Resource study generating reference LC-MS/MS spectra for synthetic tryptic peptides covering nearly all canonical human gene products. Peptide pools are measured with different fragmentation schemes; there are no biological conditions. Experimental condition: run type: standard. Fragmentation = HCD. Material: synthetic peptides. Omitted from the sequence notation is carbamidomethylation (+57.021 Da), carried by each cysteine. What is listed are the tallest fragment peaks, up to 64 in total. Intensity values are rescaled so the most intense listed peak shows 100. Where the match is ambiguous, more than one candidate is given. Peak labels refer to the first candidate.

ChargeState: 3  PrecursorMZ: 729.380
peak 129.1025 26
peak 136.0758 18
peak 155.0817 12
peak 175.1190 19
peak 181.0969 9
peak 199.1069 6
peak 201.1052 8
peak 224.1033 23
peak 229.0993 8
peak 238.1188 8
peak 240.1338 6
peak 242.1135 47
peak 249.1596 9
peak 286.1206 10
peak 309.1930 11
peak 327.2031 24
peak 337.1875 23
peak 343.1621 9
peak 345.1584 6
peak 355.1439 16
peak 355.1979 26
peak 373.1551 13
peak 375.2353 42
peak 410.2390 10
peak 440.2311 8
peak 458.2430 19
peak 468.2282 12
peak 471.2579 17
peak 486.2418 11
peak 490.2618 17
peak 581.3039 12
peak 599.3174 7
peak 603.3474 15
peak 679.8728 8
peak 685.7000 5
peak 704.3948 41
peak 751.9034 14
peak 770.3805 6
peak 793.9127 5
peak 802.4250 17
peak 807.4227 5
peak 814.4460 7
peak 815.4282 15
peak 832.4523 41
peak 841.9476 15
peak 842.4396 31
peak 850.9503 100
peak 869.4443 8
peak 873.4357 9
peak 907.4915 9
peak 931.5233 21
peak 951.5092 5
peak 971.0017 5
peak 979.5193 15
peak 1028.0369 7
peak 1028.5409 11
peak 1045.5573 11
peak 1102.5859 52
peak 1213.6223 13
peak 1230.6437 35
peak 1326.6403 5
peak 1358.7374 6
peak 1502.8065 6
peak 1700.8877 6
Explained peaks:
y1: 175.12
y3: 375.24
y4: 490.26
y5: 603.35
y6: 704.39
y7: 832.45
y8: 931.52
y9: 1045.56
y10: 1102.59
y11: 1230.64
y12: 1358.74
y12^2: 679.87
y14: 1502.81
y14^2: 751.90
y15^2: 802.43
y16: 1700.89
y16^2: 850.95
y17^2: 907.49
y19^2: 979.52
y20^2: 1028.04
y20^3: 685.70
b2: 229.10
b3: 286.12
b4: 373.16
b5: 486.24
y7-H2O: 814.45
y7-NH3: 815.43
y9-NH3: 1028.54
y11-NH3: 1213.62
y15-NH3^2: 793.91
y16-H2O^2: 841.95
y16-NH3^2: 842.44
y19-NH3^2: 971.00
b4-H2O: 355.14
b5-H2O: 468.23
a2: 201.11
a4: 345.16
a5: 458.24
int PG: 155.08
int PT-H2O: 181.10
int PT: 199.11
int PGS-H2O: 224.10
int PGS: 242.11
int PTGS: 343.16
int PGSL: 355.20
int PTGSK: 471.26
int PTGSKQ: 599.32
Peptide call: MPGSLPTGSKQGNVQTLDSIR
Conf.: 99%
Mods: none
Calculated monoisotopic mass: 2185.1161 Da
Intensity explained: 81%
Residues the ladder does not order: G8-S9, S19-I20